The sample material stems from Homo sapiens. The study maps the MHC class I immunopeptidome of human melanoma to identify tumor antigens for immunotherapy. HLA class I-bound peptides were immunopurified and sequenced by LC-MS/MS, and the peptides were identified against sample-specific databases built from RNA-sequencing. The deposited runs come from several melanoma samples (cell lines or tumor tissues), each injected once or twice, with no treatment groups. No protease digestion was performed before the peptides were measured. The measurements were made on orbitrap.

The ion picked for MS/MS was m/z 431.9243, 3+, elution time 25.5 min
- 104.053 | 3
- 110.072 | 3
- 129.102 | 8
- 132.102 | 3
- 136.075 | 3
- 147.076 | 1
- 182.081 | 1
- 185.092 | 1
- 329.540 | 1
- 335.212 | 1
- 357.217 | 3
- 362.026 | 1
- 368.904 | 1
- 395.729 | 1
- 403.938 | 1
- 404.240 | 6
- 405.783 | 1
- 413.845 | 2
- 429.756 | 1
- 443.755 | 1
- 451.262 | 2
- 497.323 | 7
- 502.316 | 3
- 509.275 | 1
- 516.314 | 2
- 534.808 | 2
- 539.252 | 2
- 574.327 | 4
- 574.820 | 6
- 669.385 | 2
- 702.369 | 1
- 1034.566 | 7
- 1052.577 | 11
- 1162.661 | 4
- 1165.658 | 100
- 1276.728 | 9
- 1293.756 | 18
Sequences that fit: {"KPKRDRHIML": 0.99}
Mods: none
Chemical formula: C56H100N20O13S
Theoretical neutral mass: 1292.7499 Da
Precursor mass error: +0.9 ppm
Matched intensity: 65%
From protein: Zinc finger and BTB domain-containing protein 9 (ZBTB9, Q96C00)
Protein's organism: Homo sapiens
Neutral mass: 1292.751 Da
Order not fixed by the main ion series: K3-D5, R6-I8
Assignments: imm. M at 104.053 | imm. H at 110.072 | y1 at 132.102 | b7-NH3++ at 451.262 | b8++ at 516.314 | y8++ at 534.808 | y9-H2O++ at 574.327 | y9-NH3++ at 574.820 | y5 at 669.385 | b9 at 1162.661 | y9 at 1165.658 | precursor at 1293.756